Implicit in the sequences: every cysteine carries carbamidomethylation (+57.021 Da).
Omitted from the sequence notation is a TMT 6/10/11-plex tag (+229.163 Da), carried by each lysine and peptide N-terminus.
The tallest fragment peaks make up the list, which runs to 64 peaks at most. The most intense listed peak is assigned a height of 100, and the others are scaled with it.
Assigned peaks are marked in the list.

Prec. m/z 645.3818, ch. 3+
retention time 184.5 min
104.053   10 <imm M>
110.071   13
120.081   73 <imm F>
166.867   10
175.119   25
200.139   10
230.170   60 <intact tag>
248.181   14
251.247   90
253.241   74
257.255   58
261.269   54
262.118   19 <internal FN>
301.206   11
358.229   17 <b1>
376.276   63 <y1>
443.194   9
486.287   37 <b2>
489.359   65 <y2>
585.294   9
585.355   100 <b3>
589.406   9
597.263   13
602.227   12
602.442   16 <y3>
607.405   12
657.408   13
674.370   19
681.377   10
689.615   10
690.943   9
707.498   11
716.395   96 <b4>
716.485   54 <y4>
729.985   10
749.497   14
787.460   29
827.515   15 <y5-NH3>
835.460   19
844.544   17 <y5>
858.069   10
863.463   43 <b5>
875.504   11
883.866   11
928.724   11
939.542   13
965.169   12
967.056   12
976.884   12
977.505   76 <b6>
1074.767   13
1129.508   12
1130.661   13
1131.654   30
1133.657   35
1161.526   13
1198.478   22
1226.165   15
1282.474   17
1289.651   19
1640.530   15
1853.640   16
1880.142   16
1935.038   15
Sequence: QQVMFNLQNLIK
Confidence: 99%
Mods: only the fixed ones | Elemental formula: C82[13C]8H150N20[15N]2O22S | Calculated mass: 1933.1225 Da | Precursor error: +0.6 ppm | Backbone bonds with an ion: 11 of 11 | Species: Mytilus galloprovincialis | Residues whose order the peaks leave open: none

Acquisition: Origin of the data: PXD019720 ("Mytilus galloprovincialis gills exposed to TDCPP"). In terms of species, the sample is from Mytilus galloprovincialis. Recorded for this sample: run type: fraction series; material: gills; mixed conditions: control, solvent control (acetone) and TDCPP 10 µg/L at 7 and 28 days; extract: high pH reversed-phase peptide fraction; fraction: fraction 8. Proteolysis was carried out with trypsin. Measurements were performed with LTQ Orbitrap Elite as the instrument.